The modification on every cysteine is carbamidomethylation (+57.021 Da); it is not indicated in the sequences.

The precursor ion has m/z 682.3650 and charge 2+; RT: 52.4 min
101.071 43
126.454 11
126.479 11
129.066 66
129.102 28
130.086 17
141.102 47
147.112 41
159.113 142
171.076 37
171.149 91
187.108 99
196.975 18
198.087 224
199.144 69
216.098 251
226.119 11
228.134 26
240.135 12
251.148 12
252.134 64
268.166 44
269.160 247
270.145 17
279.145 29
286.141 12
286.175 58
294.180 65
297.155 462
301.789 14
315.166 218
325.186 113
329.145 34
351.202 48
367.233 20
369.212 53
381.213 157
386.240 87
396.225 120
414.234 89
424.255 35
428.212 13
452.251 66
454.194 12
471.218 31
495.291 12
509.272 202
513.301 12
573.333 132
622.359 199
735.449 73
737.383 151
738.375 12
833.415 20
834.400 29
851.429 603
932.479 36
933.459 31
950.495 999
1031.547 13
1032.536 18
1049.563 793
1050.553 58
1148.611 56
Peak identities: 101.071 (a_2); 129.066 (b_2); 129.102 (y_1-H2O); 130.086 (y_1-NH3); 147.112 (y_1); 159.113 (internal SV-CO); 171.149 (internal VV-CO); 187.108 (internal SV); 198.087 (b_3-H2O); 199.144 (internal VV); 216.098 (b_3); 268.166 (internal SVV-H2O); 286.141 (internal DLG); 286.175 (internal SVV); 294.180 (y_2); 297.155 (b_4-H2O); 315.166 (b_4); 329.145 (internal VND); 381.213 (y_3); 386.240 (a_5); 396.225 (b_5-H2O); 414.234 (b_5); 428.212 (internal VVND); 452.251 (y_4); 495.291 (b_6-H2O); 509.272 (y_5); 513.301 (b_6); 622.359 (y_6); 737.383 (y_7); 833.415 (y_8-H2O); 834.400 (y_8-NH3); 851.429 (y_8); 932.479 (y_9-H2O); 933.459 (y_9-NH3); 950.495 (y_9); 1031.547 (y_10-H2O); 1032.536 (y_10-NH3); 1049.563 (y_10)
Sequence: GASVVVNDLGASFK
Probability: 99%
Molecular formula: C60H98N16O20
Theoretical neutral mass: 1362.7143 Da
Explained intensity: 82%
Cleavages seen: 12 of 13
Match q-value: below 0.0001
Source protein: Peroxisomal hydratase-dehydrogenase-epimerase (SMACR_09269, A0A8S8ZHD1)
Position in protein: 33-46
Organism: Sordaria macrospora
Order taken from the database: G1-A2

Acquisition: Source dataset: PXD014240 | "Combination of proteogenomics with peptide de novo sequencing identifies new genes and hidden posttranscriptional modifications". Organism of origin: Sordaria macrospora. The sample: strain: R19027 (wild type); genotype: wild type; genome: PRJNA391581; material: mycelium; time: 7 days; medium: BMM liquid medium; method: trypsin digestion, pH 8. Cleavage enzyme: trypsin.